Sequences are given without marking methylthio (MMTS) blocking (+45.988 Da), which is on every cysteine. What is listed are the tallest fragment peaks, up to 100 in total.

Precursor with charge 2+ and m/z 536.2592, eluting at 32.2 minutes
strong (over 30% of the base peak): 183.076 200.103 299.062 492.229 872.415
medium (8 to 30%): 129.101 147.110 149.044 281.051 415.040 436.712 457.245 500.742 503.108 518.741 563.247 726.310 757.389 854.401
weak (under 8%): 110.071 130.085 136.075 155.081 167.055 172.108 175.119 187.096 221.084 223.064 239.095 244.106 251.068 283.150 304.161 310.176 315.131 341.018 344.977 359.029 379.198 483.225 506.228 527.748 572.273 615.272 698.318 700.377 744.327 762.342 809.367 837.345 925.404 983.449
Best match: AQN[Deamidated]GKDFYK
P(correct): 0.99
Mass error: +0.5 ppm
Bond coverage: 7 of 8
Protein: GLOBIN domain-containing protein (HPBE_LOCUS208, A0A183F277)
Position in protein: 22-30
Organism: Heligmosomoides polygyrus
Assigned peaks: {"129.101": "y1-18", "130.085": "y1-17", "136.075": "immonium Y", "172.108": "a2", "183.076": "b2-17", "200.103": "b2", "310.176": "y2", "315.131": "b3", "379.198": "y6(2+)", "436.712": "y7(2+)", "457.245": "y3", "483.225": "b5-17", "492.229": "y8-17(2+)", "500.742": "y8(2+)", "527.748": "precursor-17(2+)", "572.273": "y4", "615.272": "b6", "744.327": "b7-18", "757.389": "y6", "762.342": "b7", "854.401": "y7-18", "872.415": "y7", "925.404": "b8", "983.449": "y8-17"}

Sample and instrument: The sample analysed here came from Heligmosomoides polygyrus bakeri. Sample conditions: material: excretory-secretory products; time: L4 stage (6 days post infection). The sample was digested using trypsin. MS instrument: LTQ Orbitrap Elite.